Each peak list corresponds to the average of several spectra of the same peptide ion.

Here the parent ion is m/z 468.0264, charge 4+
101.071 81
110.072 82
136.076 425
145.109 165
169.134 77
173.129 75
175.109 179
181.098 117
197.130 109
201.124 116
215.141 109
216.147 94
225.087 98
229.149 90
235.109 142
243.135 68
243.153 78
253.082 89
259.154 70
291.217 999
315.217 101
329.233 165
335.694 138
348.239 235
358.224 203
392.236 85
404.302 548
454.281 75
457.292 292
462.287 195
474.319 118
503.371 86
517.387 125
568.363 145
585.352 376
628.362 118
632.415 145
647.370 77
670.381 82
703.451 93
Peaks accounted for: 291.217 [y1 +K[iTRAQ4plex]], 348.239 [y2 +G], 243.153 [y3++ +H], 670.381 [y6 +GAG], 335.694 [y6++], 392.236 [y7++ +I], 259.154 [b1 +[iTRAQ4plex]-N], 358.224 [b2 +V], 568.363 [b4 +PI], 110.072 [immonium H], 136.076 [immonium Y], 145.109 [intact tag]
What it could be:
- [iTRAQ4plex]-NVPIYILEIGAGHGK[iTRAQ4plex] (0.99)
PTMs: an iTRAQ 4-plex tag on the N-terminus and an iTRAQ 4-plex tag on K15; Chemical formula: C81[13C]6H141N21[15N]2O22; Share of listed intensity explained: 41%; Cleavages seen: 8 of 14

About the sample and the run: The origin of the sample is Plasmodium falciparum. The data were collected using HCD fragmentation.